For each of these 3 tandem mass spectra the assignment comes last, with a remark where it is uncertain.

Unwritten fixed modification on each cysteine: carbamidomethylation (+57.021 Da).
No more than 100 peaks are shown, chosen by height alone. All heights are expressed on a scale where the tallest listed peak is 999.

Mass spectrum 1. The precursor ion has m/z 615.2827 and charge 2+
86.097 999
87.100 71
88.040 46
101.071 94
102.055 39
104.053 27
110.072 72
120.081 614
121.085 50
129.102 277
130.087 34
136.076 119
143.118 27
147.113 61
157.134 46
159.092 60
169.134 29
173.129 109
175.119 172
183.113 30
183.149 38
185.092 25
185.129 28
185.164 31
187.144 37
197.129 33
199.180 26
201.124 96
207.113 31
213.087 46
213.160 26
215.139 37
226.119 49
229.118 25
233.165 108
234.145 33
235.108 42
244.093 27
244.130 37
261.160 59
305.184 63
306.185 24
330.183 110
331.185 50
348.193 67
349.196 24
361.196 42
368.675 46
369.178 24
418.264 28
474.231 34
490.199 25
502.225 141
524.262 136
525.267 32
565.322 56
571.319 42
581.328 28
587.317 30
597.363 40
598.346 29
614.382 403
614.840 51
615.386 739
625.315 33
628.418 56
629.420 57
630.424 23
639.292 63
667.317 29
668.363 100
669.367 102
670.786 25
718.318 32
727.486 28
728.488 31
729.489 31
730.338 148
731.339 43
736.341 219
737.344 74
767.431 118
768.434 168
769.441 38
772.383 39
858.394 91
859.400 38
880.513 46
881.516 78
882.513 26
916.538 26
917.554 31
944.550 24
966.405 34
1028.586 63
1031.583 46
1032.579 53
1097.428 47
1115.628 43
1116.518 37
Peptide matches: none found

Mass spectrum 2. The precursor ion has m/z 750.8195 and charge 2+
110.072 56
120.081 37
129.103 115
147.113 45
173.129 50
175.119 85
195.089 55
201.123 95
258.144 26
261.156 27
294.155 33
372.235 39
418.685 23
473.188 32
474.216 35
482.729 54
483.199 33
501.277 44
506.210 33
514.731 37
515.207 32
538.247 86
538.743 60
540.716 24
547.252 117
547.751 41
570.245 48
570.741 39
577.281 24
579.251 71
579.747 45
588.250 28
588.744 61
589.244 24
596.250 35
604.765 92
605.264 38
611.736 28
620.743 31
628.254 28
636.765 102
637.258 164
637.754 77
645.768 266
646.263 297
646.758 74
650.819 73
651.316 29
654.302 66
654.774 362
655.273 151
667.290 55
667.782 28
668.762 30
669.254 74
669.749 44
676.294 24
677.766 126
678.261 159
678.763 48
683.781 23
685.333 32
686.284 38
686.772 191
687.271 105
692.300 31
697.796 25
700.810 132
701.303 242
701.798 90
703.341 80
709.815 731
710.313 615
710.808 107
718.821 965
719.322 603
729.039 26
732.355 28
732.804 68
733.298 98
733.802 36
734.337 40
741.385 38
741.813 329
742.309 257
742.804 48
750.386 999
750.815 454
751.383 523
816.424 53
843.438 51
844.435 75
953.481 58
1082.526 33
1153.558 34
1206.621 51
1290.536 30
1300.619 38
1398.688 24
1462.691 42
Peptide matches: no reliable match

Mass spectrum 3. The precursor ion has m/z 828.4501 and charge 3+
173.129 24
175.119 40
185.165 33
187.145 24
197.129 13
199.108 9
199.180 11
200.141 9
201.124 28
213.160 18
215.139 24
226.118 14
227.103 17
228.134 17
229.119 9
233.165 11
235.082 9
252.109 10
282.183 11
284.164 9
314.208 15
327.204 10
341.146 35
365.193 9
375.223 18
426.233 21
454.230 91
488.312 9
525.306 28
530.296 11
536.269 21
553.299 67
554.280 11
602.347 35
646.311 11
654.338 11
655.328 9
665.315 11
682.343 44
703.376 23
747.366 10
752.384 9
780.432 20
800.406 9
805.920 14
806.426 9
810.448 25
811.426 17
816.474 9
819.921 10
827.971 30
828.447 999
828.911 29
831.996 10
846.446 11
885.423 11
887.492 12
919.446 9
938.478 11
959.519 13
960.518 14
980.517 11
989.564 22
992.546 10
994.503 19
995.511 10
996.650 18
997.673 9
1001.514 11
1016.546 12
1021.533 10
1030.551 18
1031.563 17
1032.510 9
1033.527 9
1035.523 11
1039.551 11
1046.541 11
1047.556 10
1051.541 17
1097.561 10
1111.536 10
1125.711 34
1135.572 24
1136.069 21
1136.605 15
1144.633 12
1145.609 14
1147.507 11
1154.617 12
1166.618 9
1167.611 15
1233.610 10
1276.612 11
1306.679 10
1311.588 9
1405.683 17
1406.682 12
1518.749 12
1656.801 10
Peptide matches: unidentified

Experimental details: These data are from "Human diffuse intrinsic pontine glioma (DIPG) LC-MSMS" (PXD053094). The sample was sourced from Homo sapiens. The sample: material: anti-Flag immunoprecipitate from whole-cell lysate; extract: Flag affinity pull-down, SDS-PAGE gel bands. The peptides result from digestion with trypsin. MS/MS on Q Exactive HF, fragmentation by HCD.